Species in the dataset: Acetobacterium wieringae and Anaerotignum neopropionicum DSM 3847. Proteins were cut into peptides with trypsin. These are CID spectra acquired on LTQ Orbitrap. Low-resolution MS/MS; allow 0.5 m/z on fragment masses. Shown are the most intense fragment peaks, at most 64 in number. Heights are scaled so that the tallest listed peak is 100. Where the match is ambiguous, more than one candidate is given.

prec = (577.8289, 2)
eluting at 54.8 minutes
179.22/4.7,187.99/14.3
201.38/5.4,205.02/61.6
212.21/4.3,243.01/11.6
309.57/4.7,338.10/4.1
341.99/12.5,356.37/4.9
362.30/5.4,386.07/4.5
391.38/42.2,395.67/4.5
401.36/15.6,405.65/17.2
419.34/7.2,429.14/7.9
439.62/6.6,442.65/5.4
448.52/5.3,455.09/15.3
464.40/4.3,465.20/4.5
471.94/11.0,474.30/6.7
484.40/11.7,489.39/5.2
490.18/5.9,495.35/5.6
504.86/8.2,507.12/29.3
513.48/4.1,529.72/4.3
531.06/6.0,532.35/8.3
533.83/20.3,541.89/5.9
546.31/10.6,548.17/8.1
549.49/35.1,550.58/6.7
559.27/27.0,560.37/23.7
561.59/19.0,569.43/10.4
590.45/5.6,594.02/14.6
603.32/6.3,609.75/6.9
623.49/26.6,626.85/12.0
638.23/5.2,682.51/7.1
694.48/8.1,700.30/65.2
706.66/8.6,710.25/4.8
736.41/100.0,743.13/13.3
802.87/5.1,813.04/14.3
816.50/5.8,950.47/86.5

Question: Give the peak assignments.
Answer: 205.02 -> y1 +W; 532.35 -> y4 +LDV; 603.32 -> y5 +A; 700.30 -> y6 +P; 341.99 -> b3 +VEI; 455.09 -> b4 +L; 623.49 -> b6 +PA; 736.41 -> b7 +L; 950.47 -> b9 +DV

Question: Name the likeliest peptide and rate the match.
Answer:
  VEILPALDVW, probability 99%

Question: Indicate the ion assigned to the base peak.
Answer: m/z 736.41: b7, the first 7 residues (VEILPAL), charge 1+.